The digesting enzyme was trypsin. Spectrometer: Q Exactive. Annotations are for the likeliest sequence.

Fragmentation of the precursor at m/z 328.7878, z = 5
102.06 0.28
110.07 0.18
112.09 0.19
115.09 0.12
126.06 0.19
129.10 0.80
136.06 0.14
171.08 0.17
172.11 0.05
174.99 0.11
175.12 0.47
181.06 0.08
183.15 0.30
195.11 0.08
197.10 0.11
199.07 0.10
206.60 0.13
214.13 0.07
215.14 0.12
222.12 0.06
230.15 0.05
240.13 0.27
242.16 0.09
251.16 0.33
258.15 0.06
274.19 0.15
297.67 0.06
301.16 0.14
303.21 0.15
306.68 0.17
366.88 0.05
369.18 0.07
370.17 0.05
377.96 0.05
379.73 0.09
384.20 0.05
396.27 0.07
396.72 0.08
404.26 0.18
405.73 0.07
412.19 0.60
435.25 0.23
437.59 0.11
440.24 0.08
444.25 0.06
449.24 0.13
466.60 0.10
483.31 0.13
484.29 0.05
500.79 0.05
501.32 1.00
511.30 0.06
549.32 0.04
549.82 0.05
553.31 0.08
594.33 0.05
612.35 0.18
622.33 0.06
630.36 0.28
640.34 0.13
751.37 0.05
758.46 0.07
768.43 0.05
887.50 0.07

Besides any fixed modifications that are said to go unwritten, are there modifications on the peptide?
Nope.

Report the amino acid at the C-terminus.
That is arginine (R).

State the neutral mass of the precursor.
It comes to 1638.903 Da, via (m/z − 1.00728) × 5.

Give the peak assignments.
175.12 y1 | 303.21 y2 | 404.26 y3 | 501.32 y4 | 251.16 y4^2+ | 630.36 y5 | 758.46 y6 | 379.73 y6^2+ | 887.50 y7 | 444.25 y7^2+ | 500.79 y8^2+ | 549.32 y9^2+ | 437.59 y11^3+ | 466.60 y12^3+ | 640.34 b6 | 483.31 y4-H2O | 484.29 y4-NH3 | 242.16 y4-H2O^2+ | 612.35 y5-H2O | 306.68 y5-H2O^2+ | 435.25 y7-H2O^2+ | 369.18 b4-H2O | 622.33 b6-H2O | 215.14 a2 | 214.13 internal GR | 230.15 internal TK | 240.13 internal EK-H2O | 258.15 internal EK | 301.16 internal SGR | 102.06 imm. E | 112.09 imm. R-NH3 | 549.82 y9^2+ M+1

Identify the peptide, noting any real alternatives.
IESGRPIEKEPTKR (0.99)

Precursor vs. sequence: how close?
We calculate m/z 328.7883, so the error is -1.6 ppm.

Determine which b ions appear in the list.
b6.